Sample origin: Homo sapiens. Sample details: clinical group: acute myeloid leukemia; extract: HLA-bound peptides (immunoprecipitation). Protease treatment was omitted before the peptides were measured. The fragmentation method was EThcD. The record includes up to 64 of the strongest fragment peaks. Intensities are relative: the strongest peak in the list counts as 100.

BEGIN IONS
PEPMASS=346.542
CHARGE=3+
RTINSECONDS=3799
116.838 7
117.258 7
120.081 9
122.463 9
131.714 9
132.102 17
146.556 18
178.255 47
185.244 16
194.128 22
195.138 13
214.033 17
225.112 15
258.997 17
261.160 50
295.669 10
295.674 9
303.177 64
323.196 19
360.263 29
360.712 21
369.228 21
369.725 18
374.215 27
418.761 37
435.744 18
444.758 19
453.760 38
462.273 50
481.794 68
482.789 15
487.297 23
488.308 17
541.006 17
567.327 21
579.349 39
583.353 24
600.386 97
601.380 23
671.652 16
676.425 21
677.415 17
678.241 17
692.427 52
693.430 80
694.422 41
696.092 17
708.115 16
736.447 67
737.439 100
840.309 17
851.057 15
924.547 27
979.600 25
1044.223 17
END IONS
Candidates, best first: {"ERAIIHVSL": "high"}
Formula: C46H80N14O13 | Calculated monoisotopic mass: 1036.6029 Da | Explained intensity: 39% | Backbone bonds with an ion: 7 of 8 | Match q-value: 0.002 | From protein: Tonsoku-like protein (TONSL, Q96HA7) | Order taken from the database: E1-R2
Ions assigned: 132.102 -> y1 | 303.177 -> c2 | 360.712 -> b6(2+) | 369.228 -> c6(2+) | 374.215 -> c3 | 418.761 -> c7(2+) | 444.758 -> b8-H2O(2+) | 453.760 -> b8(2+) | 462.273 -> c8(2+) | 487.297 -> c4 | 583.353 -> b5 | 600.386 -> c5 | 736.447 -> z7 | 737.439 -> c6